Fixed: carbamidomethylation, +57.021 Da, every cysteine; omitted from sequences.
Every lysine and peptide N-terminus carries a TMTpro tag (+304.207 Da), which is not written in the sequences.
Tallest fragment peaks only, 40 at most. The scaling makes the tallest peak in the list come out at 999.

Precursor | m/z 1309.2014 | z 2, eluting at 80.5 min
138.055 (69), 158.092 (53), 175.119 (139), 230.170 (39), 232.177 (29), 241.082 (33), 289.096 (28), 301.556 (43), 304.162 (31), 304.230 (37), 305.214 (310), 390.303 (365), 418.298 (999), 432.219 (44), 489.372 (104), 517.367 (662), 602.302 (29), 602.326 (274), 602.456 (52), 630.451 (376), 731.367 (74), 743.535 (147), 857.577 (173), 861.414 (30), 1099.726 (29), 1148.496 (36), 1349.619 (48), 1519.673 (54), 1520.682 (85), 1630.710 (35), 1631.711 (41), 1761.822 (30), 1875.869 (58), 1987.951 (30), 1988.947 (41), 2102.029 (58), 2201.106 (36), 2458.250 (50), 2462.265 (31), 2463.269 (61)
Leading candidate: LVLLNLQGNSLCQEEGIQER
Match confidence: secure
Monoisotopic mass: 2616.3866 Da
Share of listed intensity explained: 85%
Backbone bonds with an ion: 12 of 19
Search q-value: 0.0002
Taxon: Rattus norvegicus
Measured neutral mass: 2616.388 Da
Order taken from the database: L6-Q7, G8-L11, C12-E14, G16-I17
Ions assigned:
* 175.12 = y_1
* 304.16 = y_2
* 432.22 = y_3
* 602.33 = y_5
* 731.37 = y_6
* 1148.50 = y_9
* 1519.67 = y_13
* 1987.95 = y_17
* 418.30 = b_1
* 517.37 = b_2
* 630.45 = b_3
* 743.54 = b_4
* 857.58 = b_5
* 158.09 = y_1-17
* 1630.71 = y_14-17
* 390.30 = a_1
* 489.37 = a_2
* 602.46 = a_3
* 289.10 = internal CQ
* 305.21 = whole tag
* 1520.68 = y_13 13C
* 1631.71 = y_14-17 13C
* 1988.95 = y_17 13C

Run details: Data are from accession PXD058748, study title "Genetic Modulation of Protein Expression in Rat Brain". The sample was prepared from Rattus norvegicus. Sample conditions: material: whole brain. Proteolysis: trypsin. Acquired on Orbitrap Fusion with HCD.